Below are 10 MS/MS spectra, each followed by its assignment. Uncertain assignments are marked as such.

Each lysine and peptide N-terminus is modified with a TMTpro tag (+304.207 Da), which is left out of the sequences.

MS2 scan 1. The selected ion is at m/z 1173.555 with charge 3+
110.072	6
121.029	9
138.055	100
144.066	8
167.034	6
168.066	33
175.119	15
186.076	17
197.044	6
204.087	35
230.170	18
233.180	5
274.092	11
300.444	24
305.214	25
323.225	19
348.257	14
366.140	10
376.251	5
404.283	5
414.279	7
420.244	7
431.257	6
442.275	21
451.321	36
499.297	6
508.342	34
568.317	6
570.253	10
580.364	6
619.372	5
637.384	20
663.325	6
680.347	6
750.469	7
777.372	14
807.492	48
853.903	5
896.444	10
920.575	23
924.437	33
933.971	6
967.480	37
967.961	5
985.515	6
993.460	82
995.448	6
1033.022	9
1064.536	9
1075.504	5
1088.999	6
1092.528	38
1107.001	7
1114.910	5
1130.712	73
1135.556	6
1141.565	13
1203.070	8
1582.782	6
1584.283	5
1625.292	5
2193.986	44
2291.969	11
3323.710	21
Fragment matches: none made
Interpretation: unknown

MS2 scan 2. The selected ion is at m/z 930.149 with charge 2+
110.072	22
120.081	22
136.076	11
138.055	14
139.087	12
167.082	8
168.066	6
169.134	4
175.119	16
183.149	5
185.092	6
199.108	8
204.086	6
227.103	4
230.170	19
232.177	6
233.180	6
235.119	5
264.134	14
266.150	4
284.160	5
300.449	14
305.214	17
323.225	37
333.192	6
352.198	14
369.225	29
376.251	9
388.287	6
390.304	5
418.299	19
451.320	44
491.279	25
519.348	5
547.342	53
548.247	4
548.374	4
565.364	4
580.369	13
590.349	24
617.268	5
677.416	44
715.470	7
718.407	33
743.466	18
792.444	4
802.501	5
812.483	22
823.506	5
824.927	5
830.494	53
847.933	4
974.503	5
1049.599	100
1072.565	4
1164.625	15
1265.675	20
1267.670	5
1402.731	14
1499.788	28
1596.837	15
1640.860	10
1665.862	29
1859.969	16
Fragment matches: none made
Interpretation: no peptide assigned

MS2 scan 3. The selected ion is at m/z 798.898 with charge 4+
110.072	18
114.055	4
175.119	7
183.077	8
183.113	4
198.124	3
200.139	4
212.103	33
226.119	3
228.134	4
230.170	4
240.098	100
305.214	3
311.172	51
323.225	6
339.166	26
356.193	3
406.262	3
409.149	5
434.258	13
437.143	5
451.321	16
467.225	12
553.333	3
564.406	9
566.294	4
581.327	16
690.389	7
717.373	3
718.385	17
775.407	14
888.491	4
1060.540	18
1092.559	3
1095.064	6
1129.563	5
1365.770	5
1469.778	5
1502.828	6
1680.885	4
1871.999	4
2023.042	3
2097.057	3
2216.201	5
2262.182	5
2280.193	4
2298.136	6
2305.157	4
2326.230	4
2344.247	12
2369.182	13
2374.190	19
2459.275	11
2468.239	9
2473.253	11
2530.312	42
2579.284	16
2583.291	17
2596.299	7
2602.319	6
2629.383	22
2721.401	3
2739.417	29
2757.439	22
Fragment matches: none made
Interpretation: not identified

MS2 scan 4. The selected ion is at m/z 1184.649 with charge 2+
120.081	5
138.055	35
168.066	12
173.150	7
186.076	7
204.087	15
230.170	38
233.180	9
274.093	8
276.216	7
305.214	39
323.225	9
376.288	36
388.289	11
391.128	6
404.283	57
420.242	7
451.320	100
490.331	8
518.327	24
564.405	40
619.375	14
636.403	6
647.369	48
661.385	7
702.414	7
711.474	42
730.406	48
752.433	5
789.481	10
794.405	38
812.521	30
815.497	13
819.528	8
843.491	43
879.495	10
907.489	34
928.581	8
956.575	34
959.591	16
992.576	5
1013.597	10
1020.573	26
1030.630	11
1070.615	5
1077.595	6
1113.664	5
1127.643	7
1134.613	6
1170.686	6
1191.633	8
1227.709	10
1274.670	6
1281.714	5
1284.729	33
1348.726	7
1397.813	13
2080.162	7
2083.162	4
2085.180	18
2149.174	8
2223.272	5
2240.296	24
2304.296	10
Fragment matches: 451.32 is y1, 404.28 is b1, 730.41 is b4-CH4SO, 647.37 is b3, 843.49 is b5-CH4SO, 711.47 is y3, 564.41 is y2, 305.21 is cleaved tag, 794.41 is b4, 376.29 is a1, 956.58 is b6-CH4SO, 907.49 is b5, 1284.73 is y10-CH4SO, 812.52 is y4, 1020.57 is b6, 518.33 is b2, 959.59 is y5, 619.38 is a3, 1397.81 is y11-CH4SO, 1030.63 is y6, 1227.71 is y9-CH4SO, 879.50 is a5, 1013.60 is y6-NH3, 490.33 is a2, 1191.63 is b9, 1348.73 is y10, 1127.64 is b9-CH4SO, 1077.60 is b7, 1170.69 is y8-CH4SO, 1274.67 is y9-NH3, 391.13 is int NEM[Oxidation], 1134.61 is b8, 120.08 is Imm-F, 1070.62 is b8-CH4SO, 1113.66 is y7-CH4SO, 992.58 is a6
Interpretation: VNEM[Oxidation]IIGGGM[Oxidation]AFTFLK
Reliability: 99%

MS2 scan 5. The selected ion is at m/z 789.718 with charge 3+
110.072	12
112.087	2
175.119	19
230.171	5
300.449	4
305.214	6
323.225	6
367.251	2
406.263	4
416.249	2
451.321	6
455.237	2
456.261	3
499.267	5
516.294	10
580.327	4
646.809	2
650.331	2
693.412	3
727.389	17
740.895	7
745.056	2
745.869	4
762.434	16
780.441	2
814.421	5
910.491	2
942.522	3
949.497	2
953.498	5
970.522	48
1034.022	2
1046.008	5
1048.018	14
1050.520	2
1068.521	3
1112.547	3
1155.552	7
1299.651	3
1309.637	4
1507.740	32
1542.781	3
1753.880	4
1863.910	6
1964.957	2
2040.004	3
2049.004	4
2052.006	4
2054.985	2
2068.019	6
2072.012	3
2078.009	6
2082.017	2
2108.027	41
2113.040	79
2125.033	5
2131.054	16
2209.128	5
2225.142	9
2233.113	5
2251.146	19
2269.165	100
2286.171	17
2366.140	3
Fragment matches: none made
Interpretation: unidentified

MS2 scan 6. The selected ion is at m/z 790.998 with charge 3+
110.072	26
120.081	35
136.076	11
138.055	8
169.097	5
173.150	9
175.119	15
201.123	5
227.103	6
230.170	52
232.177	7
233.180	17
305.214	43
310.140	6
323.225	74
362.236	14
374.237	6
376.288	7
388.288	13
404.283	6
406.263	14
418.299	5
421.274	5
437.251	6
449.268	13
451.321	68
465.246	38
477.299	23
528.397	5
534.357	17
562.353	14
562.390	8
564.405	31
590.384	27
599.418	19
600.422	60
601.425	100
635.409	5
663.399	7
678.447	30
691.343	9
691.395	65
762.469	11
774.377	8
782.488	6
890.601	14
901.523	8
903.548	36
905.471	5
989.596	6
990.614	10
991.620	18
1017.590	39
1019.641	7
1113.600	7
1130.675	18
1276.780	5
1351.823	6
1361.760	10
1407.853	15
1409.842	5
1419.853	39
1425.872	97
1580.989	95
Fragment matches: none made
Interpretation: unknown

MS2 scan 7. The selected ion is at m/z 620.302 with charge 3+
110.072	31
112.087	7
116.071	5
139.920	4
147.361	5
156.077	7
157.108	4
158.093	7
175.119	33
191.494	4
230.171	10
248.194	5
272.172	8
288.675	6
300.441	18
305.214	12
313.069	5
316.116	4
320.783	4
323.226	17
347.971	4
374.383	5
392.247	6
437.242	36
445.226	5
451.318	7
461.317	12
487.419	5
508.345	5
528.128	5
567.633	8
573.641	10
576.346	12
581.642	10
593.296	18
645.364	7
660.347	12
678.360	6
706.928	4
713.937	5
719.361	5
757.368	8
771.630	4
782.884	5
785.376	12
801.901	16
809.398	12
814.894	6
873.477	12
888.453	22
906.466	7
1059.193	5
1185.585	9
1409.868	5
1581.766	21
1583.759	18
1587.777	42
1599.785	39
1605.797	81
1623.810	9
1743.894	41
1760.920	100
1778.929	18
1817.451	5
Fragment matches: none made
Interpretation: unidentified

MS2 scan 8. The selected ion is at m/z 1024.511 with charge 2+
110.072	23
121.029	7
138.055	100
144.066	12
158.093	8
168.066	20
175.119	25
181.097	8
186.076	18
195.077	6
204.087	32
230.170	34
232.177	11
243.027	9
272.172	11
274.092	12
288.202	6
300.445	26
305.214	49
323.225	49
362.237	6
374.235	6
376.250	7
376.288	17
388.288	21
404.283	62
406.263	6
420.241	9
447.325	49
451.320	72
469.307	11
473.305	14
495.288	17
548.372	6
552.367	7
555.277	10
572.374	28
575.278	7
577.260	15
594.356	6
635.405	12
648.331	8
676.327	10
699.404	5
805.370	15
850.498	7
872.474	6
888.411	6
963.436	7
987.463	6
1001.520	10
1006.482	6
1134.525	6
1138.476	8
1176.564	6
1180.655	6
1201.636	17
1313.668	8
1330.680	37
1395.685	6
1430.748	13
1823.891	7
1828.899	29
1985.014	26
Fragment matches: none made
Interpretation: no peptide assigned

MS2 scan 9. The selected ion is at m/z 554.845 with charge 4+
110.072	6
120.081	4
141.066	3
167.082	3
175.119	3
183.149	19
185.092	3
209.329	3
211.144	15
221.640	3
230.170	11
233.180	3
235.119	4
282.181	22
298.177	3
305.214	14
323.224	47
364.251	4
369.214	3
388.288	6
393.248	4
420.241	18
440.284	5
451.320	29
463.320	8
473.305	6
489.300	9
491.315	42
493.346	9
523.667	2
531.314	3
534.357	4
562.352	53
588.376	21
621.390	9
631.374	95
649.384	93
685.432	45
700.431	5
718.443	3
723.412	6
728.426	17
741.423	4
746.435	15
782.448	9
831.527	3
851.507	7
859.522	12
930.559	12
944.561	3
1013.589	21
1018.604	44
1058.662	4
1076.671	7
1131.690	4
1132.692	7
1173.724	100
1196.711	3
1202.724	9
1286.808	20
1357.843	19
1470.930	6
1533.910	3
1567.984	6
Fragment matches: none made
Interpretation: none found

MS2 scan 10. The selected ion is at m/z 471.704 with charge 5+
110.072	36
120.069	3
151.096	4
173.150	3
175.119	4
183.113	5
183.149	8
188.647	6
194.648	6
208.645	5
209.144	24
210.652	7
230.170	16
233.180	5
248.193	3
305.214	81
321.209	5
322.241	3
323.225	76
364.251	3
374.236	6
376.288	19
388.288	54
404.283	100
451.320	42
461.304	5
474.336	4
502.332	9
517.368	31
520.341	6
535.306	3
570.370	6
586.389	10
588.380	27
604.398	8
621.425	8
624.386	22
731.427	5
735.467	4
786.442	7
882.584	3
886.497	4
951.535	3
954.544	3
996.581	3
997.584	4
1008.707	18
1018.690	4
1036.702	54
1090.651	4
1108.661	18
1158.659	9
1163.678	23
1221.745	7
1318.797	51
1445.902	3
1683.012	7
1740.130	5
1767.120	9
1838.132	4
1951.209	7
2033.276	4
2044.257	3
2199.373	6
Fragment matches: none made
Interpretation: unassigned

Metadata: Sample origin: Homo sapiens. The digest was prepared with trypsin. Acquired on Q Exactive HF-X. Note that fragments of known charge are reported as if singly charged.